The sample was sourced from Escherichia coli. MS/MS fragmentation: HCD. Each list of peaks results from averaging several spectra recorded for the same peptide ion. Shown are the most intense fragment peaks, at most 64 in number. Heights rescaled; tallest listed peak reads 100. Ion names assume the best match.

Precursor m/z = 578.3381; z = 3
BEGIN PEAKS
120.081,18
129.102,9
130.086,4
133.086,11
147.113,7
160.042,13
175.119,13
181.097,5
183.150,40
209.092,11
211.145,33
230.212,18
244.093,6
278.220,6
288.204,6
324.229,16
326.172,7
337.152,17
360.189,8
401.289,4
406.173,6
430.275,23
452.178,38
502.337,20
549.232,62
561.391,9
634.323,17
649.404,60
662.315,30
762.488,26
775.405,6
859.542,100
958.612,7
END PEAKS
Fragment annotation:
y1	175.119
y2	288.204
y3	401.289
y4	502.337
y5	649.404
y6	762.488
y7	859.542
y7²⁺	430.275
y8	958.612
b2	209.092
b3	337.152
b4	452.178
b5	549.232
b6	662.315
b7	775.405
a2	181.097
a6	634.323
internal PL-CO	183.150
internal PL	211.145
internal QD	244.093
internal PLL	324.229
internal DPL	326.172
F immonium	120.081
Candidates, best first:
1) Q(pyro)PQDPLLVPLFTLIR, probability 99%
PTMs: cyclisation to pyroglutamate on Q1
Monoisotopic mass: 1731.9923 Da
Intensity explained: 86%